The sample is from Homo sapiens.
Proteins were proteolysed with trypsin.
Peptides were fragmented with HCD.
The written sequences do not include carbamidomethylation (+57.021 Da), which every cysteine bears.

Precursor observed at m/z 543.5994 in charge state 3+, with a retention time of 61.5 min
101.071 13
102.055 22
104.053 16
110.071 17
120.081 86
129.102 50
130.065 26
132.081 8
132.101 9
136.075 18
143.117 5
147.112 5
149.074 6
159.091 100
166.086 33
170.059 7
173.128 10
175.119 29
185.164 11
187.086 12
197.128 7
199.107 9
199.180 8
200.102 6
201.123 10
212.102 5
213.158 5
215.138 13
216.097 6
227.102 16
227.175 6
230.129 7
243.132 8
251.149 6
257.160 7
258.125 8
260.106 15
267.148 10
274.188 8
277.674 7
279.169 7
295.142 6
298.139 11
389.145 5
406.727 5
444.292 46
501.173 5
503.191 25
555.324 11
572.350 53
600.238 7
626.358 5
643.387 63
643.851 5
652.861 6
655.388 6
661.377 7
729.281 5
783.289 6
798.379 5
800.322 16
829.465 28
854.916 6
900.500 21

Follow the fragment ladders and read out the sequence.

For precursor m/z 543.5994 and charge 3+: neutral mass 1627.776 Da.

Start at 19.018 (water plus a proton) and follow the y series from the C-terminus:
y1 175.119: +156.101 = R
y2 274.188: +99.069 = V
y4 444.292: +170.104 = maybe A + V, or G + L/I; order not shown
y5 572.350: +128.058 = Q
y6 643.387: +71.037 = A
y7 829.465: +186.078 = W
y8 900.500: +71.035 = A
Beyond the last y ion, up to the whole peptide (MH+): 728.28 = residues left unassigned

b series, N-terminal end first, starting from the mass of a proton (1.007):
b2 260.106: +259.099 = maybe C(+57.02) + V, or M + Q; order not shown
b3 389.145: +129.039 = E
b4 503.191: +114.046 = N
b5 600.238: +97.047 = P
b6 729.281: +129.043 = E
b7 800.322: +71.041 = A

Combined: (259.099 Da)ENPEAWAQ(170.104 Da)VR. These steps give only the mass of each gap.

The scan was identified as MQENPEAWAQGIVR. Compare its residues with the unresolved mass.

Gap 259.099 -> MQ (259.099)
Gap 170.104 -> GI (170.106)
Its calculated mass is 1627.778 Da, and the precursor gives 1627.776.

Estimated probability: 99%
Peak identities: 159.091: Imm-W | 643.387: y6 | 572.350: y5 | 444.292: y4 | 175.119: y1 | 829.465: y7 | 503.191: b4 | 102.055: Imm-E | 900.500: y8 | 227.102: internal-PE | 104.053: Imm-M | 800.322: b7 | 260.106: b2 | 101.071: Imm-Q | 185.164: internal-IV-CO | 555.324: y5-NH3 | 298.139: internal-PEA | 199.107: internal-PE-CO | 274.188: y2 | 258.125: internal-AW | 230.129: internal-AW-CO | 600.238: b5 | 257.160: y2-NH3 | 783.289: b7-NH3 | 200.102: internal-AQ | 729.281: b6 | 213.158: internal-IV | 626.358: y6-NH3 | 212.102: internal-NP | 389.145: b3 | 406.727: y7-NH3^2+